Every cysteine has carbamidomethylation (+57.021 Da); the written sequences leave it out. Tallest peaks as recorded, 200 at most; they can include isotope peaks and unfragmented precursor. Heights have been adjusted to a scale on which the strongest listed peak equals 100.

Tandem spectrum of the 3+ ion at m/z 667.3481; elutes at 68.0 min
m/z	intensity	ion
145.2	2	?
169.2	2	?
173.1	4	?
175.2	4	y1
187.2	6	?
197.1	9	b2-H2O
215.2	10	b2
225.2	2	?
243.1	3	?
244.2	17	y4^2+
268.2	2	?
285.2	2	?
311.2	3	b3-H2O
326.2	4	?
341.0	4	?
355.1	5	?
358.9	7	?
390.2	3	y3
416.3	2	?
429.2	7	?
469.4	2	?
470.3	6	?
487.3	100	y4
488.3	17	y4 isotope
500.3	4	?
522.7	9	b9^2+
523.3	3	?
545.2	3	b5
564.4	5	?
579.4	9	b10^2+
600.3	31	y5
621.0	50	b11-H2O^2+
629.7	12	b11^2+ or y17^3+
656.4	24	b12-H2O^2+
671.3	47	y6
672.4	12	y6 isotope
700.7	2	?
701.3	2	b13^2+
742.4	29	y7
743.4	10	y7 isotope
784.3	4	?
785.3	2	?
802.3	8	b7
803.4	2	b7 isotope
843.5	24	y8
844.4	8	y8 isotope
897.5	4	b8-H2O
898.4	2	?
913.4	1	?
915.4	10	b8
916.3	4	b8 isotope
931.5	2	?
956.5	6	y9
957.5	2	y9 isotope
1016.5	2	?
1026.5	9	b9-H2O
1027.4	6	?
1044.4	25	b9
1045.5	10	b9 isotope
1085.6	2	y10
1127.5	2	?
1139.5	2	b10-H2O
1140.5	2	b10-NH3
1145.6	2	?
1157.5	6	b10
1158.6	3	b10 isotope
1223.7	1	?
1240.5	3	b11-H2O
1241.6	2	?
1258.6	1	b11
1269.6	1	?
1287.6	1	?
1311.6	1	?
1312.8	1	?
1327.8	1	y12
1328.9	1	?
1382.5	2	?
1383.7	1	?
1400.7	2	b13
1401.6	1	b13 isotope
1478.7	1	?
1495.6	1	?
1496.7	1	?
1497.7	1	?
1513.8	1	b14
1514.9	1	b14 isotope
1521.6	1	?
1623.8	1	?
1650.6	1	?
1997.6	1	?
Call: [+42.0106]-ATNSEKEIELTAALPSQR, moderate, 75%
Neutral mass: 1999.022 Da

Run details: The sample analysed here came from Danio rerio. Experimental condition: material: extracellular vesicles. Peptides were generated by digestion with trypsin. The peptide ions were fragmented by HCD; the mass spectrometer was LTQ Orbitrap. Fragment tolerance: 0.5 m/z.